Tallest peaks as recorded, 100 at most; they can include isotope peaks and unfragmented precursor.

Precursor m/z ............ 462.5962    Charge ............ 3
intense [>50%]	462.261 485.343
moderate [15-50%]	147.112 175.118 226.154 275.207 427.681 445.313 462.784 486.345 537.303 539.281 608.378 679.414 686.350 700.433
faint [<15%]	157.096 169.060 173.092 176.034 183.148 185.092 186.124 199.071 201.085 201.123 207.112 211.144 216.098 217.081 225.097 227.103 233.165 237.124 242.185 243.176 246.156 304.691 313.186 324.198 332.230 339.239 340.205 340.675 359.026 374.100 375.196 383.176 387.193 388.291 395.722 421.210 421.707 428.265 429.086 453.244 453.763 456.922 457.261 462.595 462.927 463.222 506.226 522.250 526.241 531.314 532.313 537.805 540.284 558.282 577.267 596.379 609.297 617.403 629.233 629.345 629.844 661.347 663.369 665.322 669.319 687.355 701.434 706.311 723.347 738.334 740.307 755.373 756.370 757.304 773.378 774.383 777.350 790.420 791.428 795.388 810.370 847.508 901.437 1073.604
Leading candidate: KPSPEFSQPLKK
Probability correct: 0.99
Alternative assignments: none close
Modifications: none
Formula: C64H104N16O18
Monoisotopic mass: 1384.7715 Da
Precursor error: -3.4 ppm
Intensity explained: 42%
Protein's organism: Cricetulus griseus
Neutral mass: 1384.767 Da
Annotated peaks: y1 = 147.112; y2 = 275.207; y3 = 388.291; y4 = 485.343; y4++ = 243.176; y6 = 700.433; y7 = 847.508; y9 = 1073.604; y9++ = 537.303; y11++ = 629.345; b2 = 226.154; b3 = 313.186; b3++ = 157.096; b5 = 539.281; b6 = 686.350; b7 = 773.378; b7++ = 387.193; b8 = 901.437; y5-NH3 = 596.379; b5-NH3 = 522.250; b6-NH3 = 669.319; b7-H2O = 755.373; precursor-NH3+++ = 456.922; precursor+++ = 462.595; internal PLK = 339.239; precursor-NH3+++ M+1 = 457.261; precursor+++ M+1 = 462.927; y4 M+1 = 486.345; y9++ M+1 = 537.805; b5 M+1 = 540.284; y11++ M+1 = 629.844; b6 M+1 = 687.355; y6 M+1 = 701.434; b7-H2O M+1 = 756.370; b7 M+1 = 774.383

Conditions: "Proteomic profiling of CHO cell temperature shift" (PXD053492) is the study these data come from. Derived from Cricetulus griseus. The study asks how lowering culture temperature changes the proteome of a monoclonal antibody-producing CHO-K1 cell line. Shake-flask cultures were grown at 37 °C, and after 48 h some flasks were shifted to 31 °C while the others stayed at 37 °C. Cells were sampled for label-free LC-MS/MS proteomics. The sample: strain: CHO-K1 (monoclonal antibody producing); material: cells; medium: SFM-II; treatment: temperature shift to 31 °C. For digestion, trypsin was used. Fragmentation by HCD; spectra measured on Orbitrap Eclipse.